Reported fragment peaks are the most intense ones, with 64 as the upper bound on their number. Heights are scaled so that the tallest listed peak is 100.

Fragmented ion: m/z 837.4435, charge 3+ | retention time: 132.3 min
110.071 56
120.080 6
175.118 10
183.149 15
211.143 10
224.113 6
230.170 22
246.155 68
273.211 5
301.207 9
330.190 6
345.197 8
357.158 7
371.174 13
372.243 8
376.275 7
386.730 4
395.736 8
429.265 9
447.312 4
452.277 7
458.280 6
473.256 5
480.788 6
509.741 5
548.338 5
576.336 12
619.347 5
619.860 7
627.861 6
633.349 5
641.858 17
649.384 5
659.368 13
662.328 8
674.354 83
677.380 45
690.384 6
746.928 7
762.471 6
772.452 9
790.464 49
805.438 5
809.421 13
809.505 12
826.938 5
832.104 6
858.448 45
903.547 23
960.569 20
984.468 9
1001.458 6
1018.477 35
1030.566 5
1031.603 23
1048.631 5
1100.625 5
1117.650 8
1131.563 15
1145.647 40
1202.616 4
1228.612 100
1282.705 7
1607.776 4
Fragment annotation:
110.071	imm H
120.080	imm F
175.118	y1
183.149	int PI-CO
211.143	int PI
230.170	intact tag
246.155	y2
273.211	a1
301.207	b1
357.158	int C(cam)PV
371.174	int PIC(cam)
372.243	b2
429.265	b3
509.741	y9^2
548.338	a4
576.336	b4
633.349	b11-NH3^2
641.858	b11^2
649.384	a5
659.368	b5-H2O
662.328	y6
677.380	b5
690.384	b12^2
746.928	b13^2
762.471	a6
772.452	b6-H2O
790.464	b6
826.938	b14^2
858.448	y8
903.547	b7
960.569	b8
1001.458	y9-NH3
1018.477	y9
1031.603	b9
1117.650	a10
1131.563	y10
1145.647	b10
1228.612	y11
1282.705	b11
1607.776	y15
Top hit: (tmt)-AAGFTILGANHPIC(cam)PVMLGDAR
Estimated confidence: 0.99
Mass error: -2.0 ppm | Explained intensity: 77% | Bonds covered: 17 of 21 | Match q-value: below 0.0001 | Neutral mass: 2509.309 Da

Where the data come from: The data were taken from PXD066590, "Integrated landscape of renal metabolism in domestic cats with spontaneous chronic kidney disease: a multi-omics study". Sampled organism(s): Felis catus. Sample details: material: kidney cortex. Enzymatic digestion was performed using trypsin. Instrument of acquisition: Orbitrap Fusion Lumos.